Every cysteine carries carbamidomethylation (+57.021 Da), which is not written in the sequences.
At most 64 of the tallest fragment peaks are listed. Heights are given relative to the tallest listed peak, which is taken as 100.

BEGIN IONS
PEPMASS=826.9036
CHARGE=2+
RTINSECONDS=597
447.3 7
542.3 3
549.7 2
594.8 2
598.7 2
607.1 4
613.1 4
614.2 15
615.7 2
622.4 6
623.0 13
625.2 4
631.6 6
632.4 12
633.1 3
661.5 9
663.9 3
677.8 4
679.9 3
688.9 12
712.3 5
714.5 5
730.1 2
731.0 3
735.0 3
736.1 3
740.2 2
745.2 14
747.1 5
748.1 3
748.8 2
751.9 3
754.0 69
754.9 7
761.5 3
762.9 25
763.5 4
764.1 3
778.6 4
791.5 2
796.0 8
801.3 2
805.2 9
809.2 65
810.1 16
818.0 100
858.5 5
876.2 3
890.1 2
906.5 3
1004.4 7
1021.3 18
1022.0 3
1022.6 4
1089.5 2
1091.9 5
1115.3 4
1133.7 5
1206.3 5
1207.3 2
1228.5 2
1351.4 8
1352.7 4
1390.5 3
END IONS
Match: YLDQEKEDGKYHK - 99%
Molecular formula: C73H109N19O25
Calculated monoisotopic mass: 1651.7842 Da
Precursor error: +5.1 ppm
Intensity explained: 43%
Bond coverage: 5 of 12
Protein match: MIT domain-containing protein 1 (MITD1, Q8WV92)
Protein positions: 78-90
Precursor neutral mass: 1651.793 Da
Order taken from the database: Y1-L2, D3-E7, G9-K10, Y11-H12
Peak assignments: 447.3 = y3 | 632.4 = y5 | 688.9 = y11++ | 906.5 = b7 | 1021.3 = b8 | 754.0 = b12++ | 614.2 = y5-H2O | 858.5 = y7-H2O | 1352.7 = b11-NH3 | 818.0 = precursor-H2O++

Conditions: organism=Homo sapiens. Sample conditions: material: cultured cells; health: colorectal cancer; mixed cell lines: SW480 (non-metastatic) and SW620 (metastatic). For digestion, trypsin was used. The data come from LTQ Orbitrap Velos. Low-resolution MS/MS; allow 0.5 m/z on fragment masses.